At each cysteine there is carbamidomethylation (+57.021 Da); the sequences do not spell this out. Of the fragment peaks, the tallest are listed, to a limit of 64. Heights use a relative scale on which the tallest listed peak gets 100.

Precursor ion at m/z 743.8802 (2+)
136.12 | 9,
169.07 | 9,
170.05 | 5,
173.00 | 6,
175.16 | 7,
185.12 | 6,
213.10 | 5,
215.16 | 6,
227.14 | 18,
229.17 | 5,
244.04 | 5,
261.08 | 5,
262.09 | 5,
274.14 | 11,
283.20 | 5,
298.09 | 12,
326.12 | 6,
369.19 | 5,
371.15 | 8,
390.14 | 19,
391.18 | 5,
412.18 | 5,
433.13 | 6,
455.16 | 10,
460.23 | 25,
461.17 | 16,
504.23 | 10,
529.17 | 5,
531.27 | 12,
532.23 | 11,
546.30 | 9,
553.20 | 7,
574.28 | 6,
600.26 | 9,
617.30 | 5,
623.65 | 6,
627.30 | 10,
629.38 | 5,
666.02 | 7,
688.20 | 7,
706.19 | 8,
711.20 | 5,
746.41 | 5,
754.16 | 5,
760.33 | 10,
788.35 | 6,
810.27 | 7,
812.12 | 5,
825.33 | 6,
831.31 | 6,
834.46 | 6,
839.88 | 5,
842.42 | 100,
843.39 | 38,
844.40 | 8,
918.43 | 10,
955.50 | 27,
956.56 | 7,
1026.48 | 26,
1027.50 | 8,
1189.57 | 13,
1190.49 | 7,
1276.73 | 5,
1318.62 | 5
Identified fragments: 136.12 (immonium Y) | 169.07 (b2) | 175.16 (y1) | 274.14 (y2) | 298.09 (b3) | 433.13 (a4) | 460.23 (y4) | 461.17 (b4) | 504.23 (a5) | 532.23 (b5) | 617.30 (a6) | 627.30 (b6-H2O) | 688.20 (y6) | 825.33 (y8-NH3) | 842.42 (y8) | 843.39 (y8 13C) | 955.50 (y9) | 956.56 (y9 13C) | 1026.48 (y10) | 1027.50 (b10) | 1189.57 (y11) | 1190.49 (y11 13C) | 1318.62 (y12)
Ranking:
  APEYALPGLDGEVR (very high)
PTMs: none
Elemental formula: C66H103N17O22
Cleavages seen: 9 of 13
Protein match: GTPase Obg (obg, Q10XA1)
Position in protein: 137-150
Organism: Trichodesmium erythraeum
Order not shown by the fragments: A1-P2, P7-G8, L9-D10, G11-E12

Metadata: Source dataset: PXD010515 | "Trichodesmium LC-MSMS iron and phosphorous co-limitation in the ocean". Sample: Trichodesmium erythraeum IMS101. Conditions of this sample: strain: IMS101. For digestion, trypsin was used. MS/MS acquired on Orbitrap Fusion. Fragment m/z values are accurate only to about 0.5.